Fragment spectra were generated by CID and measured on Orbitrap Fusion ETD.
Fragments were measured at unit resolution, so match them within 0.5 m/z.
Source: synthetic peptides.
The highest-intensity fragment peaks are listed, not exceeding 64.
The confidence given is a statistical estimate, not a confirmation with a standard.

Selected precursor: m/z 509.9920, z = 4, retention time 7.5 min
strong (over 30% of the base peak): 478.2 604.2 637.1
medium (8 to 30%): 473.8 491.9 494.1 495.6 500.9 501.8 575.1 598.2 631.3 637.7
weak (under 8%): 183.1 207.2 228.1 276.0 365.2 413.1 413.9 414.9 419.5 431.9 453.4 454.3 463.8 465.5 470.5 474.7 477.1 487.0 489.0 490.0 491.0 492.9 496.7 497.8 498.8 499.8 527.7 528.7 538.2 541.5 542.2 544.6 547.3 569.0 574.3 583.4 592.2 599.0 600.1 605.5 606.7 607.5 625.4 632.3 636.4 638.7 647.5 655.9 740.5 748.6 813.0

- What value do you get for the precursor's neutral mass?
  Result 2035.939 Da; calc: (m/z − 1.00728) × 4.

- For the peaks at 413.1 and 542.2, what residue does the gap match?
  The distance between the peaks is 129.1, which fits the residue mass of glutamate (E), 129.0.

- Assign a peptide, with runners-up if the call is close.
  GAVSC[Carbamidomethyl]RQGQHTQQGEHTR (confident)

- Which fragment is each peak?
  276.0: y2, 413.1: y3, 542.2: y4, 547.3: y9^2, 575.1: y14^3, 604.2: y15^3, 637.1: y16^3, 228.1: b3, 598.2: y15-H2O^3 or y15-NH3^3

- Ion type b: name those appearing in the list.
  b3.

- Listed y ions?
  y2, y3, y4, y9, y14, y15 and y16.